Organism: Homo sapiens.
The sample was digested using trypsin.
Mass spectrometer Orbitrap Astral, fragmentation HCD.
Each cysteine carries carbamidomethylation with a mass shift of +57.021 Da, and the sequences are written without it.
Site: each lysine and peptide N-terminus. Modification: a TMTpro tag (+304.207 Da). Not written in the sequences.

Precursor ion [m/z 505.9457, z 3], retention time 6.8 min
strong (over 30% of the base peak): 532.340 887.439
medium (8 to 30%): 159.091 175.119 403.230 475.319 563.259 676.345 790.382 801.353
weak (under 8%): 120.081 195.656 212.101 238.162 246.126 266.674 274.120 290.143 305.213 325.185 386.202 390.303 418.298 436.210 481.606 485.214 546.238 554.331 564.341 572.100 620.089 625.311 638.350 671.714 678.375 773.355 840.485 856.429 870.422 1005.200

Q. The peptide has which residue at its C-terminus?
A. It is arginine (R).

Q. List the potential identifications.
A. IGGPPNICLDR, 0.99

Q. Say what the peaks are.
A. 175.119 = y1 | 212.101 = int. PN | 246.126 = int. IC-CO | 274.120 = int. IC | 290.143 = y2 | 305.213 = tag ion | 325.185 = int. PNI | 386.202 = y3-NH3 | 390.303 = a1 | 403.230 = y3 | 418.298 = b1 | 475.319 = b2 | 485.214 = int. PNIC | 532.340 = b3 | 546.238 = y4-NH3 | 563.259 = y4 | 676.345 = y5 | 773.355 = y6-NH3 | 790.382 = y6 | 840.485 = b6 | 887.439 = y7

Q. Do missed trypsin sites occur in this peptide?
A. No, none.

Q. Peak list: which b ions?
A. b1, b2, b3 and b6.

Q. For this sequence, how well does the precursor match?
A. By calculation the m/z is 505.9473, which means an error of -3.1 ppm.